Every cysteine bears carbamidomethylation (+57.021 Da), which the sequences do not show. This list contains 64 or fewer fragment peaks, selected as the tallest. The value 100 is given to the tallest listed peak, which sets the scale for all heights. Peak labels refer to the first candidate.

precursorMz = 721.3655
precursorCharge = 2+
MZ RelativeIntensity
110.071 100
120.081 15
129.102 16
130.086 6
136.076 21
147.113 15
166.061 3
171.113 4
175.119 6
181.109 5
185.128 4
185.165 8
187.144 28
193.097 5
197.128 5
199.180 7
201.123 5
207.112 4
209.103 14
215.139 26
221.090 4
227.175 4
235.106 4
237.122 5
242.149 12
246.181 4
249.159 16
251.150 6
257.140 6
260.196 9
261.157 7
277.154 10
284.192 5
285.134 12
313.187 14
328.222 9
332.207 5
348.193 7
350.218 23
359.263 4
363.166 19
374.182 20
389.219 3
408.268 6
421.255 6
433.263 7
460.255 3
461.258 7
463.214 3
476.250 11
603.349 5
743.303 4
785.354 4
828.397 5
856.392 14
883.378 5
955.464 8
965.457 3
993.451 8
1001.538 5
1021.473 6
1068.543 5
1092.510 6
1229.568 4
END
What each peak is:
* 237.122 = y2
* 374.182 = y3
* 1021.473 = y9
* 1092.510 = y10
* 1229.568 = y11
* 350.218 = b3
* 421.255 = b4
* 955.464 = b9
* 1068.543 = b10
* 856.392 = y8-H2O
* 332.207 = b3-H2O
* 185.165 = a2
* 110.071 = immonium H
* 120.081 = immonium F
Best candidate: VLHAFNSEGIHFA, probability 0.99
Error: +1.0 ppm
Matched intensity: 36%
Bond coverage: 6 of 12
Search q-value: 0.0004
Measured neutral mass: 1440.716 Da
Order taken from the database: V1-L2, F5-G9, F12-A13

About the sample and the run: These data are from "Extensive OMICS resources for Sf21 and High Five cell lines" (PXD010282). Organisms in this study: Spodoptera frugiperda and Trichoplusia ni. Sample details: strain: Sf21; material: cells; extract: tryptic peptides, high pH reversed-phase prefractionated; method: MaxQuant Andromeda peak list, HCD FTMS. The peptides come from proteins digested with trypsin. These are deconvoluted peaks, so an ion of higher charge, the precursor included, can appear at its 1+ m/z.